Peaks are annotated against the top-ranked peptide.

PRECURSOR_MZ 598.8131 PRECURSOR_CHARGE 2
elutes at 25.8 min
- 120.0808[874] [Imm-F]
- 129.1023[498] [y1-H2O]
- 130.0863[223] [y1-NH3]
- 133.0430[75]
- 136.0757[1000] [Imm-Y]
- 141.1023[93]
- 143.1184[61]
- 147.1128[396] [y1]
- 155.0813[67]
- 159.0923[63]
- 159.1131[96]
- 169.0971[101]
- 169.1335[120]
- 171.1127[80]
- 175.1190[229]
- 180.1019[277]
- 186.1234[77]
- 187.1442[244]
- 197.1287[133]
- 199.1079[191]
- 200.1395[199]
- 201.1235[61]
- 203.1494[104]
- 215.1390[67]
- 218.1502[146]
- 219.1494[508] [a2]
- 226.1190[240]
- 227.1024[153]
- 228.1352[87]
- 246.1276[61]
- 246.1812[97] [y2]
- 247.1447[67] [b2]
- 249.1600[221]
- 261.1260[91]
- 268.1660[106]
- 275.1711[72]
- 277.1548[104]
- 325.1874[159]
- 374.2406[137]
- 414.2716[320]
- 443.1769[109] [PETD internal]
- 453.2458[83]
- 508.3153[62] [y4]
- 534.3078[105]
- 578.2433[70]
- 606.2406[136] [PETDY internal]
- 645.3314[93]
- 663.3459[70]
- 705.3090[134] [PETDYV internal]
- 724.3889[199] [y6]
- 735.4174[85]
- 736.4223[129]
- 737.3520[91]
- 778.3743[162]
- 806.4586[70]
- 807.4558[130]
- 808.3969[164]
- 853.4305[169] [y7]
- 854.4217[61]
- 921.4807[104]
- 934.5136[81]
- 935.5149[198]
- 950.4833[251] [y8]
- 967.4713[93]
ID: FVPETDYVVK (secure, 99%)
PTMs: none
Molecular formula: C57H85N11O17
Calculated monoisotopic mass: 1195.6125 Da
Explained intensity: 44%
Bond coverage: 6 of 9
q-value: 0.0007

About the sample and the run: Digestion protease: trypsin. Data were collected with HCD fragmentation on Q Exactive HF.